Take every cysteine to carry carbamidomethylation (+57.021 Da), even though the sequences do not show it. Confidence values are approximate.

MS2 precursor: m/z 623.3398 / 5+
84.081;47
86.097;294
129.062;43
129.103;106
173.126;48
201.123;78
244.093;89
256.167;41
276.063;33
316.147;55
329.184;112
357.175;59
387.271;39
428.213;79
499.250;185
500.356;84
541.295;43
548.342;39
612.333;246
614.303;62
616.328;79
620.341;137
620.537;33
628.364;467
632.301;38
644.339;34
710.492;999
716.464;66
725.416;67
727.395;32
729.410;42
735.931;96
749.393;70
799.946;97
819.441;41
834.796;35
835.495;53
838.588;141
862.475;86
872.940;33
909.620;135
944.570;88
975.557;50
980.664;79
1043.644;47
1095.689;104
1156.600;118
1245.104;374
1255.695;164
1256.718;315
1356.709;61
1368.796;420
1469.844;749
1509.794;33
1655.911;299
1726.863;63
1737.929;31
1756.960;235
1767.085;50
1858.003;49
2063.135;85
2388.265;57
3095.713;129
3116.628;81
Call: AGDIAALIGMKDVTTGETLCDAAKPIILVR (confidence 99%)
Mods: only the fixed ones
Elemental formula: C135H234N36O43S2
Calculated mass: 3111.6672 Da
Precursor error: -1.5 ppm
Share of listed intensity explained: 70%
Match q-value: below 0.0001
Protein: Elongation factor G (fusA, A0A5E6TPG5)
Protein positions: 380-409
Protein's organism: Pseudomonas fluorescens
Observed mass: 3111.663 Da
Order not shown by the fragments: A1-D3, G9-D12, P25-I26, L28-R30
Peak identities: 84.081 is immonium K-NH3; 86.097 is immonium L/I; 201.123 is internal VT; 244.093 is b3; 256.167 is internal IAA; 276.063 is internal CD; 316.147 is internal DVT; 329.184 is a4; 357.175 is b4; 387.271 is y3; 428.213 is b5; 499.250 is b6; 500.356 is y4; 548.342 is y10 2+; 612.333 is b7; 628.364 is y11 2+; 710.492 is y6; 725.416 is b8; 749.393 is b16-NH3 2+; 799.946 is y14 2+; 819.441 is y15-H2O 2+; 838.588 is y7; 872.940 is b18 2+; 909.620 is y8; 980.664 is y9; 1095.689 is y10; 1156.600 is b12; 1356.709 is b14; 1368.796 is y12; 1469.844 is y13; 1655.911 is y15; 1726.863 is b18-H2O; 1756.960 is y16; 1858.003 is y17; 2388.265 is y22

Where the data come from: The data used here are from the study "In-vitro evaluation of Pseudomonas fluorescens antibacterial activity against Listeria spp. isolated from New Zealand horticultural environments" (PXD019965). Species sampled: Pseudomonas fluorescens. Proteins were cut into peptides with trypsin. Acquisition instrument: TripleTOF 6600.